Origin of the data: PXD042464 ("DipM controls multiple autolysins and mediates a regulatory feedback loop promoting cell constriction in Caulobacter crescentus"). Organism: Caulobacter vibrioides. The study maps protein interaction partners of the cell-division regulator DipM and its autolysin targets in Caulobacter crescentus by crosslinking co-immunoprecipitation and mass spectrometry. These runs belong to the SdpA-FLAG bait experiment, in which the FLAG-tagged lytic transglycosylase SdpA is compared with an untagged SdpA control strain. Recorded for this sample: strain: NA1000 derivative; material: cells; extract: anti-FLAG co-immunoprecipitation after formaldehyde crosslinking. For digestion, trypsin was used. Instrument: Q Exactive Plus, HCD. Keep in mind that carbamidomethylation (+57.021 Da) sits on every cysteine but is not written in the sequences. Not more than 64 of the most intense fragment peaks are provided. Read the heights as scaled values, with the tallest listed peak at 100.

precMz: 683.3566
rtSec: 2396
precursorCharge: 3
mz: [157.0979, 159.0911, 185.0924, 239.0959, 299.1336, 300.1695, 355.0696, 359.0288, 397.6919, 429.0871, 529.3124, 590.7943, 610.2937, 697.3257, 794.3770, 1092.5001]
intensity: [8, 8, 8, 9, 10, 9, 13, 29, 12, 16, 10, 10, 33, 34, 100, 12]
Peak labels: int. SP-CO = 157.10, Imm-W = 159.09, int. SP = 185.09, int. NSP = 299.13, int. WL = 300.17, y8++ = 397.69, b4 = 529.31, y6 = 610.29, y7 = 697.33, y8 = 794.38, y11 = 1092.50
Top hit: TKWLIINSPSNPSGGAYSR (confidence 0.90)
Matched intensity: 76%; Backbone bonds with an ion: 5 of 18; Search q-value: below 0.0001; Protein: Aminotransferase (CCNA_01603, A0A0H3C8I0); Location: 165-183; Protein's organism: Caulobacter vibrioides; Observed mass: 2047.048 Da; Order not fixed by the main ion series: T1-L4, I5-S8, P9-N11, G14-R19